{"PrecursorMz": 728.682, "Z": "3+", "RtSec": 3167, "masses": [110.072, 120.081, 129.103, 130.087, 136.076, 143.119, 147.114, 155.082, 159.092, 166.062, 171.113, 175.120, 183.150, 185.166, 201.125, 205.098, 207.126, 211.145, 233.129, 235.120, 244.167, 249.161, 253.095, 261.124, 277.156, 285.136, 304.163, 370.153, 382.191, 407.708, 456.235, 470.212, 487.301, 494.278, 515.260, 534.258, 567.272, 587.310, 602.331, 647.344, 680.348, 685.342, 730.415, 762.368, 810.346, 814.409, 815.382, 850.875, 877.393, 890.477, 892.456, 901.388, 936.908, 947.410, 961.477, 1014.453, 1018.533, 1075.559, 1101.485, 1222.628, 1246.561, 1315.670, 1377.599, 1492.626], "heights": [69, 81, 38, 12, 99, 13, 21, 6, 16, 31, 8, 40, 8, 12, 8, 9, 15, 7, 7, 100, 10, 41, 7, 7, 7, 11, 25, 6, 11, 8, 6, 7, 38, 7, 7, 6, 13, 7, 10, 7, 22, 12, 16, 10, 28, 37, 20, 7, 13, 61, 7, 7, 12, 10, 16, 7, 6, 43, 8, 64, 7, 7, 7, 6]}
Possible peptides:
  YIDSNFEGPSLFPDDPSKR	fairly confident
Modified residues: none; Monoisotopic mass: 2183.0171 Da; Explained intensity: 30%; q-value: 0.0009; Stretches of unproven order: Y1-I2, D3-E7, G8-L11, P13-D14, P16-K18
Explained peaks: imm F at 120.081; imm Y at 136.076; y1 at 175.120; a2 at 249.161; b2 at 277.156; y7^2+ at 407.708; y4 at 487.301; y5 at 602.331; y7 at 814.409; y8 at 961.477; y12 at 1315.670

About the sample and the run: Proteolytic enzyme: trypsin. Method used for fragmentation: HCD.